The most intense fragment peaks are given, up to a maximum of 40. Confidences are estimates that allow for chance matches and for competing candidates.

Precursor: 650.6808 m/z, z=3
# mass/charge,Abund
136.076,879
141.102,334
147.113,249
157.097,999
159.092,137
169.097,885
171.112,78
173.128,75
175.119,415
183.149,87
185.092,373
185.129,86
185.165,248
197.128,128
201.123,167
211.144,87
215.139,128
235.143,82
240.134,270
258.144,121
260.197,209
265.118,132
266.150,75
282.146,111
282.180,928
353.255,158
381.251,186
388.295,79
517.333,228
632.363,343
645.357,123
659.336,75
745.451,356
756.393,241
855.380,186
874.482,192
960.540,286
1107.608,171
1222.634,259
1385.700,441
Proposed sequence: SPPALVYDFSQLDEKLK, probability 0.99
Mods: none; Formula: C90H140N20O28; Matched intensity: 74%; Bond coverage: 12 of 16; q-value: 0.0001
What each peak is:
m/z 157.10: a2
m/z 282.18: int(PAL)
m/z 169.10: int(PA)
m/z 136.08: immonium Y
m/z 1385.70: y11
m/z 185.09: b2
m/z 745.45: y6
m/z 632.36: y5
m/z 141.10: int(PA-CO)
m/z 960.54: y8
m/z 240.13: int(EK-H2O)
m/z 1222.63: y10
m/z 147.11: y1
m/z 517.33: y4
m/z 260.20: y2
m/z 381.25: int(PALV)
m/z 1107.61: y9
m/z 258.14: int(EK)
m/z 282.15: b3
m/z 185.13: int(AL)
m/z 388.30: y3
m/z 266.15: int(PPA)

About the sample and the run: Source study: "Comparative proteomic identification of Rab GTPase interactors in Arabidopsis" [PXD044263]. The sample derives from Arabidopsis thaliana. Sample details: strain: Col-0; material: roots; treatment: naphthyl acetic acid; dose: 5 µM; time: 3 days after treatment (17 days growth); medium: 0.3x Murashige and Skoog, 1% sucrose, liquid; extract: anti-GFP co-immunoprecipitation of crosslinked microsomes. Enzyme used for proteolysis: trypsin. Which instrument? Q Exactive.